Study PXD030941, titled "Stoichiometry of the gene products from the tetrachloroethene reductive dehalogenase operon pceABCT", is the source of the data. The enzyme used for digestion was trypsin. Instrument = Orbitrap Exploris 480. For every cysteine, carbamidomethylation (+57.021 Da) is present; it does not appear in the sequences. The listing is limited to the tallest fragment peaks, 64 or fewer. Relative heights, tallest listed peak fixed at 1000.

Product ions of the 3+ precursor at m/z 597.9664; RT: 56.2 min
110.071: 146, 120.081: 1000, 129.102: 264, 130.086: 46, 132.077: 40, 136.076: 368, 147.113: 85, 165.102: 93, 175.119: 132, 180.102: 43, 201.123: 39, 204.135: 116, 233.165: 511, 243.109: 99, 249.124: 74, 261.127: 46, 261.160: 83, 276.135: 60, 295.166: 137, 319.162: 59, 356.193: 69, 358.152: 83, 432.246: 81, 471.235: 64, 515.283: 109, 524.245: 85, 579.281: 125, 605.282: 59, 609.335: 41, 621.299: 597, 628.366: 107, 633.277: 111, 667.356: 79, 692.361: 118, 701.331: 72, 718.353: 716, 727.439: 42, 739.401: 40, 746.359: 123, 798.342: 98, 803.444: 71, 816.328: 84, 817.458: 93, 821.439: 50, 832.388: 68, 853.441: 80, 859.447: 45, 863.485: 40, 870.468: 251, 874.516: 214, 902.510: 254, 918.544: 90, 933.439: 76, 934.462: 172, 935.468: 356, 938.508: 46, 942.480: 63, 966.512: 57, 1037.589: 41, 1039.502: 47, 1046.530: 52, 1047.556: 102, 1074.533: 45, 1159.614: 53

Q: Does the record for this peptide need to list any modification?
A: No reportable modification.

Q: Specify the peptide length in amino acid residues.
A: Length: 15 residues.

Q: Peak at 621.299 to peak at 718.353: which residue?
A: For a gap of 97.054, the match is proline (P), with residue mass 97.053.

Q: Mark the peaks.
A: 110.071 -> imm(H), 120.081 -> imm(F), 136.076 -> imm(Y), 175.119 -> y1, 276.135 -> b2, 358.152 -> YGH internal, 471.235 -> YGHL internal, 524.245 -> y4, 605.282 -> a5, 621.299 -> y5, 633.277 -> b5, 701.331 -> y6-17, 718.353 -> y6, 746.359 -> b6, 832.388 -> y7, 859.447 -> b7, 933.439 -> y8, 942.480 -> b8-18, 1046.530 -> y9, 1074.533 -> b9, 1159.614 -> y10

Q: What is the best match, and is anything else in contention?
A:
#1 FQYGHLITNPPYGER, probability 0.99
Probably mixed in: FINQIM[+15.9949]LDGK, charge 2, m/z 597.81; its peaks: 147.113 -> y1, 204.135 -> y2, 261.160 -> b2, 319.162 -> y3, 432.246 -> y4, 579.281 -> y5, 692.361 -> y6, 934.462 -> y8, 1047.556 -> y9